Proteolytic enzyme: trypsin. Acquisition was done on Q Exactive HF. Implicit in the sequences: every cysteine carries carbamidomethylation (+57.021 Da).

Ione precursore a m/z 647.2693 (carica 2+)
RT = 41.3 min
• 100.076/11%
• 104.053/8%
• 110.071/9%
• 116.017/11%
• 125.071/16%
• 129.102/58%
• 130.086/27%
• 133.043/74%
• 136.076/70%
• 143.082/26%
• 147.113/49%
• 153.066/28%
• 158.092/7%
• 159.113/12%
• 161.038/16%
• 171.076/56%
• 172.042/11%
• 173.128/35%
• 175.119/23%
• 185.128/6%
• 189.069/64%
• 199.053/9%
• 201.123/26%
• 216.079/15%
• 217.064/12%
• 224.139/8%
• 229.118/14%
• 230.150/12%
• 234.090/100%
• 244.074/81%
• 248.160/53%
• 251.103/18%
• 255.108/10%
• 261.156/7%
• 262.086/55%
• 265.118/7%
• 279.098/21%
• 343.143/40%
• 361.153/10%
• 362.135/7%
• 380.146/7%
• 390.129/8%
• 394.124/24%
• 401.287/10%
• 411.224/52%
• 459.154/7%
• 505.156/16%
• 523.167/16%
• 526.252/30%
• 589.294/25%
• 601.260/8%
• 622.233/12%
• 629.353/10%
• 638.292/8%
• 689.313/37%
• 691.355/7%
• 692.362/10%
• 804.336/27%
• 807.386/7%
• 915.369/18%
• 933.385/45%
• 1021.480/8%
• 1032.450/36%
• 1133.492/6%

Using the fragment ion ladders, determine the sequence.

With a charge of 2+, the precursor at m/z 647.2693 amounts to 1292.524 Da as a neutral molecule.

Beginning at water plus a proton (19.018), read the y ions from the C-terminus:
y1 147.113: +128.095 = K
y2 248.160: +101.047 = T
y3 411.224: +163.064 = Y
y4 526.252: +115.028 = D
y5 689.313: +163.061 = Y
y6 804.336: +115.023 = D
y7 933.385: +129.049 = E
y8 1032.450: +99.065 = V
y9 1133.492: +101.042 = T
Whole peptide (MH+) minus the last y ion: 160.04 = C(+57.02)

b series (read from the N-terminus; start 1.007, a proton):
b2 262.086: +261.079 = possibly C(+57.02) + T, or M(+15.99) + N (order not shown)
b3 361.153: +99.067 = V

So the match is CTVEDYDYTK, and its mass works out to 1292.523 Da.

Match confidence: 99%
Identified fragments: {"y1-H2O": 129.102, "y1-NH3": 130.086, "a1": 133.043, "imm Y": 136.076, "y1": 147.113, "int. TV-CO": 173.128, "int. TV": 201.123, "int. VE": 229.118, "y2-H2O": 230.150, "a2": 234.090, "b2-H2O": 244.074, "y2": 248.160, "int. DY-CO": 251.103, "b2": 262.086, "int. YT": 265.118, "int. DY": 279.098, "b3-H2O": 343.143, "b3": 361.153, "int. DYT-H2O": 362.135, "int. DYT": 380.146, "int. DYD": 394.124, "y3": 411.224, "int. EDYD": 523.167, "y4": 526.252, "y5": 689.313, "y6": 804.336, "y7-H2O": 915.369, "y7": 933.385, "y8": 1032.450, "y9": 1133.492}